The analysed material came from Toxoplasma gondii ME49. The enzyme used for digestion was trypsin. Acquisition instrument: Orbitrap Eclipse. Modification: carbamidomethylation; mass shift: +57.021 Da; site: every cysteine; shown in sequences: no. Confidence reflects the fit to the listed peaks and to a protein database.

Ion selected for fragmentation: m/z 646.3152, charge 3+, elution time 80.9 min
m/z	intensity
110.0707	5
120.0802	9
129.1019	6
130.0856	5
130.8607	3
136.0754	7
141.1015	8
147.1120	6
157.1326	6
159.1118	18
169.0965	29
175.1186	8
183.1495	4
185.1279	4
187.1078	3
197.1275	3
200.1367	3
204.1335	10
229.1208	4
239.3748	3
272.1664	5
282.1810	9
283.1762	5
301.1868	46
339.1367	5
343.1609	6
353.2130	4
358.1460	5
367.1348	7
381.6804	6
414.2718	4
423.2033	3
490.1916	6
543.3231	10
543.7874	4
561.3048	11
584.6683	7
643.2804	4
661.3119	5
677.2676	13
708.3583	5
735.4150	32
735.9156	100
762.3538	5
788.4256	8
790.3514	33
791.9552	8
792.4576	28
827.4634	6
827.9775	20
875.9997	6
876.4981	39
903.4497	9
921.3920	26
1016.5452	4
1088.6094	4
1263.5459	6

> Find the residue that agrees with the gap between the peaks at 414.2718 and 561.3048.
A difference of 147.0330 is observed; it matches methionine (M) with oxidation, residue mass 147.0354.

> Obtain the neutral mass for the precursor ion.
Subtract 1.00728 from the m/z and multiply the result by 3: 1935.924 Da.

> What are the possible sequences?
* FYHNDLMLDNIM[Oxidation]IPGK 99%

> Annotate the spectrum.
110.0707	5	imm. H
120.0802	9	imm. F
129.1019	6	y1-H2O
130.0856	5	y1-NH3
130.8607	3	unassigned
136.0754	7	imm. Y
141.1015	8	unassigned
147.1120	6	y1
157.1326	6	unassigned
159.1118	18	unassigned
169.0965	29	unassigned
175.1186	8	unassigned
183.1495	4	unassigned
185.1279	4	unassigned
187.1078	3	y2-NH3
197.1275	3	unassigned
200.1367	3	unassigned
204.1335	10	y2
229.1208	4	unassigned
239.3748	3	unassigned
272.1664	5	unassigned
282.1810	9	unassigned
283.1762	5	y3-H2O
301.1868	46	y3
339.1367	5	b5 2+
343.1609	6	int. NDL
353.2130	4	unassigned
358.1460	5	unassigned
367.1348	7	int. HND
381.6804	6	unassigned
414.2718	4	y4
423.2033	3	unassigned
490.1916	6	unassigned
543.3231	10	unassigned
543.7874	4	unassigned
561.3048	11	y5
584.6683	7	unassigned
643.2804	4	unassigned
661.3119	5	unassigned
677.2676	13	b5
708.3583	5	unassigned
735.4150	32	unassigned
735.9156	100	unassigned
762.3538	5	a6
788.4256	8	y7
790.3514	33	b6
791.9552	8	unassigned
792.4576	28	unassigned
827.4634	6	unassigned
827.9775	20	unassigned
875.9997	6	unassigned
876.4981	39	unassigned
903.4497	9	y8
921.3920	26	b7
1016.5452	4	y9
1088.6094	4	unassigned
1263.5459	6	b10

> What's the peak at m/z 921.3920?
Assignment for m/z 921.3920: b7, i.e. the first 7 residues (FYHNDLM), charge 1+.

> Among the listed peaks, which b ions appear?
b5, b6, b7 and b10.

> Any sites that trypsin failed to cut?
Zero.

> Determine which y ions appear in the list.
y1, y2, y3, y4, y5, y7, y8 and y9.